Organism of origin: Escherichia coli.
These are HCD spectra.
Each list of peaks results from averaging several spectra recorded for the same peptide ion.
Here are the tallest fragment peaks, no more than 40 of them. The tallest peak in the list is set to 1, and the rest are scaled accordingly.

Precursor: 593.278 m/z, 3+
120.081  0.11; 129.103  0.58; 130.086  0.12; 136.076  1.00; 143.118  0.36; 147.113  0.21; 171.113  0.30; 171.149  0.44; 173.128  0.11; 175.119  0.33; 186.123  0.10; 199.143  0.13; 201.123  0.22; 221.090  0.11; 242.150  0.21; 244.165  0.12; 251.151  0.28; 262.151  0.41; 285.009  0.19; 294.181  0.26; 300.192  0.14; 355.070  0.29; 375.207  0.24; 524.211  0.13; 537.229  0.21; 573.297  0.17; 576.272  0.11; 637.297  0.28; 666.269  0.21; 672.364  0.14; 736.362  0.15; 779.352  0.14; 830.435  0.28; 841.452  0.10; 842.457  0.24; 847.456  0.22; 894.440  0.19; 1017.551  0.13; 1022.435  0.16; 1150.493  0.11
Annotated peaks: 175.119: y(1) +R | 537.229: y(4) +AMC(+57.02) | 666.269: y(5) +E | 779.352: y(6) +L | 1022.435: y(8) +NE | 1150.493: y(9) +Q | 199.143: b(2) +VV | 171.149: a(2) | 300.192: a(3)
ID: VVEDGKQNELEAMC(+57.02)R
Confidence: 99%
Lower-ranked matches: none close
Formula: C71H120N22O27S2; Calculated monoisotopic mass: 1776.8135 Da; Share of listed intensity explained: 20%; Backbone bonds with an ion: 7 of 14; Order not fixed by the main ion series: E3-K6, N8-E9, A12-C14